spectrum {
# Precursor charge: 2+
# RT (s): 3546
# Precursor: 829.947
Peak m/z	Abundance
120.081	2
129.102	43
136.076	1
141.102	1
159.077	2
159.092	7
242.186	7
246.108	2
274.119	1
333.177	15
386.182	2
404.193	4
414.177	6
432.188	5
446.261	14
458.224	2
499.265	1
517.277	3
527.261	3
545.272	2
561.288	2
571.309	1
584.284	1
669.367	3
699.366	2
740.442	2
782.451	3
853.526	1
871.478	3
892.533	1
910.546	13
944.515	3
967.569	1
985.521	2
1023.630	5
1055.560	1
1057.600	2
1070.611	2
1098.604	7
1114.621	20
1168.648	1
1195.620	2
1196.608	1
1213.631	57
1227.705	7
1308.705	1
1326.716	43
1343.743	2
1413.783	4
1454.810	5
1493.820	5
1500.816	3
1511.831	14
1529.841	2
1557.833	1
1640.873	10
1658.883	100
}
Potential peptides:
#1 TGSWIGLRNLDLKGE, 0.99
Chemical formula: C73H119N21O23
Intensity explained: 78%
Bond coverage: 14 of 14
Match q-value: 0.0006
From protein: Low affinity immunoglobulin epsilon Fc receptor (FCER2, P06734)
Neutral mass: 1657.879 Da
Order taken from the database: none
Peaks accounted for:
159.077  b2
159.092  imm(W)
242.186  internal LK
246.108  b3
274.119  internal SW
333.177  y3
404.193  a4
414.177  b4-18
432.188  b4
446.261  y4
499.265  internal RNLD
517.277  a5
527.261  b5-18
545.272  b5
561.288  y5
584.284  b6-18
871.478  b8
944.515  y8
985.521  b9
1057.600  y9
1070.611  a10
1098.604  b10
1114.621  y10
1195.620  b11-18
1196.608  b11-17
1213.631  b11
1227.705  y11
1308.705  b12-18
1326.716  b12
1413.783  y12
1454.810  b13
1493.820  b14-18
1500.816  y13
1511.831  b14
1557.833  y14
1658.883  precursor

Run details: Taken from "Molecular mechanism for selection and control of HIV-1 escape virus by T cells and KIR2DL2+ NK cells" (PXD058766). The study covers Homo sapiens and Human immunodeficiency virus 1. The sample: strain: CD4.221-C*12:02; material: B lymphoblastoid cells; treatment: HIV-1 NL4-3 PolV472A infection; genotype: virus Pol V472A mutant; time: 3 days post infection; extract: HLA class I peptides (W6/32 immunoprecipitation); fraction: even fraction pool. No protease digestion was performed before the peptides were measured. The peptides were measured on Q Exactive HF.